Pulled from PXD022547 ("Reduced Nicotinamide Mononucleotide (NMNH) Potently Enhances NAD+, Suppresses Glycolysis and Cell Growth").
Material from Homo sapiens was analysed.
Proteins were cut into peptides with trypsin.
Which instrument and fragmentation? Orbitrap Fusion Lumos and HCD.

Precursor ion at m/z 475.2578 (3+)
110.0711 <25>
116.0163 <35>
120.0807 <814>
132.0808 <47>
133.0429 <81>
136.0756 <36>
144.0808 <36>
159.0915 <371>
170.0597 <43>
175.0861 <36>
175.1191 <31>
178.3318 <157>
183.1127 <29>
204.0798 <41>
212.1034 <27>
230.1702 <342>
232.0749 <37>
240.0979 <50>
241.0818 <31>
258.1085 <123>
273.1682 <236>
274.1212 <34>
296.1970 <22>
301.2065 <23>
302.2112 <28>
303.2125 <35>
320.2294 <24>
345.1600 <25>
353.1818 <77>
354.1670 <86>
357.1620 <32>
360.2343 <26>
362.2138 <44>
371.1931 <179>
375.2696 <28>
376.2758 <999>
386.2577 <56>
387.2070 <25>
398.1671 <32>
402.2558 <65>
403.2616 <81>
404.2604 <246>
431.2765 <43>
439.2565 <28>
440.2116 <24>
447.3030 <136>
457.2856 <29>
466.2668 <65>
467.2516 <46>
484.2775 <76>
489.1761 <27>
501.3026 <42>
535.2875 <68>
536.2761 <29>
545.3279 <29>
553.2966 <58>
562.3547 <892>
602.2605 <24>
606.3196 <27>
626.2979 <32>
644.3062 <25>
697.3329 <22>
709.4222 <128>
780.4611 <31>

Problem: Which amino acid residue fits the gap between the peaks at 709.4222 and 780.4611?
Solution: Between the peaks lies a gap of 71.0389, matching alanine (A), for which the residue mass is 71.0371.

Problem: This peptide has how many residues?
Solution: 9 residues.

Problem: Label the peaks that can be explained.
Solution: 376.28 [y1 +K[TMT6plex]], 562.35 [y2 +W], 709.42 [y3 +F], 780.46 [y4 +A], 258.11 [b2 +QE], 371.19 [b3 +L], 484.28 [b4 +L], 644.31 [b5 +C[Carbamidomethyl]], 545.33 [y2-NH3], 273.17 [y2-NH3++], 240.10 [b2-H2O], 241.08 [b2-NH3], 353.18 [b3-H2O], 354.17 [b3-NH3], 466.27 [b4-H2O], 467.25 [b4-NH3], 626.30 [b5-H2O], 697.33 [b6-H2O], 204.08 [int(C[Carbamidomethyl]A-CO)], 232.07 [int(C[Carbamidomethyl]A)], 274.12 [int(LC[Carbamidomethyl])], 345.16 [int(LC[Carbamidomethyl]A)], 387.21 [int(LLC[Carbamidomethyl])], 120.08 [imm. F], 133.04 [imm. C(cam)], 159.09 [imm. W], 230.17 [cleaved tag]

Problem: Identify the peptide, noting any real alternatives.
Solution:
  QELLC[Carbamidomethyl]AFWK[TMT6plex], 0.99

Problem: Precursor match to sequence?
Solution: Error in ppm: -1.2 (calculated m/z 475.2584).